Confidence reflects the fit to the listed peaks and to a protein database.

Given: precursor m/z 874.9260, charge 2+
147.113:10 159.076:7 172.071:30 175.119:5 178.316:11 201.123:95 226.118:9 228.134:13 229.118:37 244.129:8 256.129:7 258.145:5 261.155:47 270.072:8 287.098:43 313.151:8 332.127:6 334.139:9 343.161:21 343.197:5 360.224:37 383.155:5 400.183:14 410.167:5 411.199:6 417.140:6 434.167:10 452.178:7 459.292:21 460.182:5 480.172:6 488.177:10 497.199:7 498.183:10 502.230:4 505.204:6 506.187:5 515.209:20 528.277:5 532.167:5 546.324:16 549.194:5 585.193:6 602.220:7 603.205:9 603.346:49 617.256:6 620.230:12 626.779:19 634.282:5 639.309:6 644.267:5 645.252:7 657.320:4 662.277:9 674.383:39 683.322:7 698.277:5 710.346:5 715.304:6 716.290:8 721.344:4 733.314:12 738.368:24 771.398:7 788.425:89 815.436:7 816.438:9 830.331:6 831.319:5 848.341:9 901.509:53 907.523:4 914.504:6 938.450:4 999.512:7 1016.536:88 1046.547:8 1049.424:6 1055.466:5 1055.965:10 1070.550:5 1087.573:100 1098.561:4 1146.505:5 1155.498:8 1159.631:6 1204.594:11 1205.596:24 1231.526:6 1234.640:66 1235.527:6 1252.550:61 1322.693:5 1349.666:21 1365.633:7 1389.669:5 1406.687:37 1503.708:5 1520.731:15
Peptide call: DINGDFADINAGSVVNK [near certain]
Modified residues: none
Share of listed intensity explained: 71%
Backbone bonds with an ion: 15 of 16
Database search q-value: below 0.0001
Observed mass: 1747.837 Da
Order taken from the database: D1-I2
Ions assigned: 147.113 [y1 +K]; 261.155 [y2 +N]; 360.224 [y3 +V]; 459.292 [y4 +V]; 546.324 [y5 +S]; 603.346 [y6 +G]; 674.383 [y7 +A]; 788.425 [y8 +N]; 901.509 [y9 +I]; 1016.536 [y10 +D]; 1087.573 [y11 +A]; 1234.640 [y12 +F]; 1349.666 [y13 +D]; 1406.687 [y14 +G]; 1520.731 [y15 +N]; 229.118 [b2 +DI]; 343.161 [b3 +N]; 400.183 [b4 +G]; 515.209 [b5 +D]; 662.277 [b6 +F]; 733.314 [b7 +A]; 848.341 [b8 +D]; 1146.505 [b11 +INA]; 244.129 [y2-NH3]; 343.197 [y3-NH3]; 771.398 [y8-NH3]; 999.512 [y10-NH3]; 1070.550 [y11-NH3]; 1389.669 [y14-NH3]; 1503.708 [y15-NH3]; 383.155 [b4-NH3]; 497.199 [b5-H2O]; 498.183 [b5-NH3]; 644.267 [b6-H2O]; 645.252 [b6-NH3]; 715.304 [b7-H2O]; 716.290 [b7-NH3]; 830.331 [b8-H2O]; 831.319 [b8-NH3]; 201.123 [a2]; 634.282 [a6]; 172.071 [int. NG]; 228.134 [int. IN]; 287.098 [int. NGD]; 334.139 [int. DFA]; 434.167 [int. NGDF]

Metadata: Peptides were generated by digestion with trypsin. Fragmentation | HCD.